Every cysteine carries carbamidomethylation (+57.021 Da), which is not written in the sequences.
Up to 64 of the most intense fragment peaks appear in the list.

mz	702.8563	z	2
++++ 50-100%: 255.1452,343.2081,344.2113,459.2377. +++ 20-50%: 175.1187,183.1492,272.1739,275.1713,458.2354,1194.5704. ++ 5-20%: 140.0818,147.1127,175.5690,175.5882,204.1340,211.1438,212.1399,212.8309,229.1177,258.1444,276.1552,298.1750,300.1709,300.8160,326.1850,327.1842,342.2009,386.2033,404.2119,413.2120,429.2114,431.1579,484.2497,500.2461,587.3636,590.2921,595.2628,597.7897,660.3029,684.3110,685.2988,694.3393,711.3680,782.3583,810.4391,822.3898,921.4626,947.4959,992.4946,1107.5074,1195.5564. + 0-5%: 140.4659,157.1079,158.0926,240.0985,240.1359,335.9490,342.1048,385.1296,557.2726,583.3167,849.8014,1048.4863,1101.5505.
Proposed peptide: PISCHVQVAHEK
Conf.: 0.99
Modifications: only the fixed ones
Molecular formula: C60H97N19O18S
Calculated mass: 1403.6980 Da
Explained intensity: 26%
Cleavages seen: 10 of 11
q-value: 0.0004
From protein: Glucokinase regulatory protein (Gckr, Q07071)
Position in protein: 556-567
Species: Rattus norvegicus
Precursor neutral mass: 1403.698 Da
Specificity: one end was not made by the enzyme
Matched peaks:
147.11: y_1
183.15: a_2
211.14: b_2
258.14: y_2-H2O
276.16: y_2
298.18: b_3
385.13: internal SCH
413.21: y_3
484.25: y_4
583.32: y_5
595.26: b_5
597.79: y_10^2
694.34: b_6
711.37: y_6
810.44: y_7
822.39: b_7
921.46: b_8
947.50: y_8
992.49: b_9
1194.57: y_10

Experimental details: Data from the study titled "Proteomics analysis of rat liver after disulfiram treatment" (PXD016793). The sample was sourced from Rattus norvegicus. Experimental condition: strain: Sprague-Dawley; material: liver; treatment: none (standard diet alone); dose: 0 mg/kg body weight; medium: standard diet; time: 12 weeks. The protease used was trypsin. Acquisition details: instrument Q Exactive, fragmentation HCD.